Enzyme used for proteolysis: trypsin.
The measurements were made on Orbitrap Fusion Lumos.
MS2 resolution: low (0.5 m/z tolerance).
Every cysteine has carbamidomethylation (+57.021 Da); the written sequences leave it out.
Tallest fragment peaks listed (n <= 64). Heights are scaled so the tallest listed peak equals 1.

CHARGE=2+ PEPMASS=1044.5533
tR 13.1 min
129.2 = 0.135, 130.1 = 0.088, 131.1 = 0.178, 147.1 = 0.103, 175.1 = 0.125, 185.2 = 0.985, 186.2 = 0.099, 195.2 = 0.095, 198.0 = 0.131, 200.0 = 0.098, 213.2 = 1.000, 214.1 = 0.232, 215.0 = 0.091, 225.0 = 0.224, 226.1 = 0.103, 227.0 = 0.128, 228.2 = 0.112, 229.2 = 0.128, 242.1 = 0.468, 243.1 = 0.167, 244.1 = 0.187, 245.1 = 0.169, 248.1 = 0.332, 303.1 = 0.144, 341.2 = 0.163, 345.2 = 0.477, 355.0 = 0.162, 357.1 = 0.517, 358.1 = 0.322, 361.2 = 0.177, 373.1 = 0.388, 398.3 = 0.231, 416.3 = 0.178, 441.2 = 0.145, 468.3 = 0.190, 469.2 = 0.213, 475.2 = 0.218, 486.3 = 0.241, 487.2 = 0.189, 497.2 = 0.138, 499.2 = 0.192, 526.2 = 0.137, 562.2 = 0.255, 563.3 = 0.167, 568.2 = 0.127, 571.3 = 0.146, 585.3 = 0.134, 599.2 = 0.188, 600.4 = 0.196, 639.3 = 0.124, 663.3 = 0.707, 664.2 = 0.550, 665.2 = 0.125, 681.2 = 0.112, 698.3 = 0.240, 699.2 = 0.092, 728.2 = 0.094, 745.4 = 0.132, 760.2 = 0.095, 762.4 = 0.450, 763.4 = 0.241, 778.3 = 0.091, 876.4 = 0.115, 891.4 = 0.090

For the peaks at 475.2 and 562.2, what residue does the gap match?
The gap is 87.0, which matches serine (S), residue mass 87.0.

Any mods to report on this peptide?
No, nothing to report.

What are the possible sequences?
1. IVIQDEIQNCIVTSNLTK: near certain, 99%

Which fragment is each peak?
[(147.1, "y(1)"), (185.2, "a(2)"), (213.2, "b(2)"), (248.1, "y(2)"), (361.2, "y(3)"), (475.2, "y(4)"), (562.2, "y(5)"), (639.3, "y(11)^2+"), (663.3, "y(6)"), (681.2, "b(6)-NH3"), (698.3, "b(6)"), (699.2, "b(6) 13C"), (762.4, "y(7)"), (763.4, "y(7) 13C")]

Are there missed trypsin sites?
None were missed.